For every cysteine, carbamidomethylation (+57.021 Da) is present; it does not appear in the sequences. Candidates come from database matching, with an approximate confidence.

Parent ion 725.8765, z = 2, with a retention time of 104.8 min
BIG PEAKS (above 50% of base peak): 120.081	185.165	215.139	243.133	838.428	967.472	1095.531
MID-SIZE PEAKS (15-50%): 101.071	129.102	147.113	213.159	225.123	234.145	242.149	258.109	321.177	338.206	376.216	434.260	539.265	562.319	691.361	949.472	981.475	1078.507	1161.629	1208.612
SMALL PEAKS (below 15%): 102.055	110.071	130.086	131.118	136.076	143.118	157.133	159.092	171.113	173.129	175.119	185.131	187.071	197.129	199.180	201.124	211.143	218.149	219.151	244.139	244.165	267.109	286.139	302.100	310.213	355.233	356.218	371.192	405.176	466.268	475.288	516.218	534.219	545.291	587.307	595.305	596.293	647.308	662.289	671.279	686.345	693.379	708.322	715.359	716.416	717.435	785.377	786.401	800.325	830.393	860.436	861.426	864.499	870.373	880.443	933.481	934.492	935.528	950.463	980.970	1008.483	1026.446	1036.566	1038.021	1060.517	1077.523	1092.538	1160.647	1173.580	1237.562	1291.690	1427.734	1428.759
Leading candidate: ELLQEFEQLSSK 0.99
Mods: none
Chemical formula: C64H103N15O23
Explained intensity: 60%
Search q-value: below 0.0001
Observed mass: 1449.738 Da
Matched peaks:
101.071	immonium Q
102.055	a(1)
120.081	immonium F
129.102	y(1)-H2O
130.086	y(1)-NH3
147.113	y(1)
173.129	LS-CO internal
201.124	LS internal
215.139	a(2)
225.123	b(2)-H2O
234.145	y(2)
242.149	LQ internal
243.133	b(2)
258.109	QE internal
321.177	y(3)
338.206	b(3)-H2O
355.233	LLQ internal
356.218	b(3)
371.192	LQE internal
405.176	QEF internal
434.260	y(4)
466.268	b(4)-H2O
534.219	QEFE internal
539.265	y(9)-H2O++
545.291	y(5)-NH3
562.319	y(5)
595.305	b(5)-H2O
596.293	b(5)-NH3
691.361	y(6)
838.428	y(7)
967.472	y(8)
1077.523	y(9)-H2O
1078.507	y(9)-NH3
1095.531	y(9)
1208.612	y(10)

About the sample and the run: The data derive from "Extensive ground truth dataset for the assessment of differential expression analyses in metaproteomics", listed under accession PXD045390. The peptides come from proteins digested with trypsin. The fragmentation method was HCD, and the measurements were made on Orbitrap Exploris 480.